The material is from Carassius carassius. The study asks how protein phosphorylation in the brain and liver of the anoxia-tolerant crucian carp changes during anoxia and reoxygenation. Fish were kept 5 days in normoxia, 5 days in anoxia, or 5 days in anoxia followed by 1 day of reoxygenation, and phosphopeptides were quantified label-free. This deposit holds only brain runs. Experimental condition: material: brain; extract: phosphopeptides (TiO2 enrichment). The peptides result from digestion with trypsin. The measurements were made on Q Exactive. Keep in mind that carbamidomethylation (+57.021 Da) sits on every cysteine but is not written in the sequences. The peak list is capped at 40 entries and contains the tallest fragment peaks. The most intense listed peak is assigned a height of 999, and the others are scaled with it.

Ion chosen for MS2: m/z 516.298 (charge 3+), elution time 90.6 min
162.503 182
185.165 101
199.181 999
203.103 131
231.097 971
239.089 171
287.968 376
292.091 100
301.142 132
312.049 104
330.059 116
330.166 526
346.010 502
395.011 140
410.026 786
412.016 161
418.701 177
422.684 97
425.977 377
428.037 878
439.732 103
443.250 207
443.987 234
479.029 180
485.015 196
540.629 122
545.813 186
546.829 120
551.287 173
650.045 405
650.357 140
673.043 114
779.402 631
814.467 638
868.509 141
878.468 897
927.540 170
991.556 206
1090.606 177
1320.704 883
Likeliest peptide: LITEVLVEVM(+15.99)KEK (confidence 99%)
Modifications: oxidation on M10
Chemical formula: C69H123N15O22S
Explained intensity: 45%
Bond coverage: 7 of 12
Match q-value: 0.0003
Protein match: Myoglobin (mb2, B3CJI7)
Observed mass: 1545.872 Da
What each peak is:
- 199.181: a2
- 878.468: y7
- 1320.704: y11
- 814.467: y7-CH4SO
- 779.402: y6
- 330.166: int(TEV)
- 443.250: int(ITEV)
- 991.556: y8
- 545.813: y9(2+)
- 1090.606: y9
- 551.287: y4
- 650.357: y5
- 439.732: y7(2+)